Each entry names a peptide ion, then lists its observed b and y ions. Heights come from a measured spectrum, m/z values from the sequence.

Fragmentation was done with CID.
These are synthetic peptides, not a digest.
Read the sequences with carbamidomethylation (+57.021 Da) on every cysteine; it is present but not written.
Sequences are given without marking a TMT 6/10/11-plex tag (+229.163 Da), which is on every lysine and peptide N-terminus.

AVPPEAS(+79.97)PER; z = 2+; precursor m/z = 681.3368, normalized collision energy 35
301.2073	270	b1
304.1616	40	y2
320.1285	20	y5++
384.6498	30	y6++
400.2757	959	b2
401.2143	999	y3
433.1762	50	y7++
497.3285	50	b3
531.2368	30	y9++
568.2126	90	y4
594.3813	90	b4
639.2498	460	y5
723.4238	519	b5
768.2924	20	y6
794.4610	70	b6
865.3452	310	y7
961.4594	30	b7
962.3979	619	y8
1061.4663	60	y9
1187.5547	150	b9

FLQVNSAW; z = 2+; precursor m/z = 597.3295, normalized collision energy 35
205.0972	328	y1
276.1343	65	y2
363.1663	33	y3
377.2386	33	b1
477.2092	311	y4
490.3227	65	b2
576.2776	164	y5
618.3813	82	b3
704.3362	33	y6
717.4497	180	b4
817.4203	49	y7
831.4926	98	b5
918.5247	131	b6
989.5618	999	b7

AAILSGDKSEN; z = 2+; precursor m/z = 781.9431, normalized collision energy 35
301.2073	348	b1
372.2444	391	b2
485.3285	521	b3
539.7825	43	y8++
596.3246	608	y9++
598.4125	521	b4
607.8791	391	b8++
631.8431	912	y10++
651.3951	999	b9++
685.4446	348	b5
706.3933	782	y4
715.9164	912	b10++
742.4661	304	b6
821.4202	87	y5
857.4930	956	b7
878.4417	217	y6
965.4737	434	y7
1078.5577	348	y8
1191.6418	130	y9
1262.6790	391	y10

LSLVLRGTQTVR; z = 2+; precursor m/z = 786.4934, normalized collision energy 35
274.1874	38	y2
343.2543	154	b1
430.2863	115	b2
456.3156	38	b6++
515.3118	115	y9++
543.3704	230	b3
571.8538	77	y10++
599.3795	77	b9++
615.3699	154	y11++
642.4388	192	b4
649.9033	154	b10++
661.3628	307	y6
699.4375	538	b11++
755.5228	999	b5
911.6240	154	b6
930.5479	77	y8
1069.6931	38	b8
1197.7517	77	b9
1229.7324	115	y11
1298.7993	77	b10
1397.8678	461	b11

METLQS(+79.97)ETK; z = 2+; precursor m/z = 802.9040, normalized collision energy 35
361.2107	59	b1
376.2757	321	y1
387.1858	12	y4++
477.3234	190	y2
490.2533	202	b2
507.7571	24	y6++
558.2810	369	y7++
591.3010	143	b3
606.3660	285	y3
622.8023	24	y8++
704.3850	999	b4
773.3644	226	y4
832.4436	167	b5
901.4230	274	y5
999.4420	12	b6
1014.5070	36	y6
1115.5547	71	y7
1128.4846	36	b7
1229.5322	36	b8